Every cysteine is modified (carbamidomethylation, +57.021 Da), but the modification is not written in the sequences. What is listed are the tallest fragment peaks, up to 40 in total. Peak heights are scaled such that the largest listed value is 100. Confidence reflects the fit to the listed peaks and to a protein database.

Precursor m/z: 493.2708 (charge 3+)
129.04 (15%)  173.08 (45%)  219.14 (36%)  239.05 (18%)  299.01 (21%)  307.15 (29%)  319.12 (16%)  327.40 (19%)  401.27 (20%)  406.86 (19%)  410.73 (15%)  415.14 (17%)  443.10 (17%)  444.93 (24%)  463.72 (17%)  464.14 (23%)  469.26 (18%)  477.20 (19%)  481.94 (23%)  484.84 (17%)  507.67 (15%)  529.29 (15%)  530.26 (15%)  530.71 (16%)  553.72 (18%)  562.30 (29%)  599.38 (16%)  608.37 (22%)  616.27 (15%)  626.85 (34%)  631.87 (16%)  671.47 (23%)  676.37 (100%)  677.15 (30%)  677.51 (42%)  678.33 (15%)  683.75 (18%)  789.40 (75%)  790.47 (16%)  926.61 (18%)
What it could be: {"M[Oxidation]VGFTHIFQLLR": 0.99}
Modifications: oxidation on M1; Molecular formula: C69H108N18O16S; Monoisotopic mass: 1476.7911 Da; Matched intensity: 33%; Bonds covered: 6 of 11; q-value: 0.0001; Protein match: Phycobilisome linker polypeptide (Tery_4104, Q10XB2); Taxon: Trichodesmium erythraeum; Order not shown by the fragments: M1-V2, G3-T5, L10-R12
Marked peaks:
219.14  a2
401.27  y3
464.14  y7^2+
529.29  y4
616.27  y10^2+
676.37  y5
789.40  y6
790.47  y6 13C
926.61  y7

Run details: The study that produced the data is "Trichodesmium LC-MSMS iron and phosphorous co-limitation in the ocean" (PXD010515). Sample from Trichodesmium erythraeum IMS101. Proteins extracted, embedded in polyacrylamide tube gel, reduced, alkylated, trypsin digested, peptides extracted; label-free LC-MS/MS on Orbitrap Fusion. Recorded for this sample: strain: IMS101. The enzyme used for digestion was trypsin. Mass spectrometer used: Orbitrap Fusion. Low-resolution MS/MS; allow 0.5 m/z on fragment masses.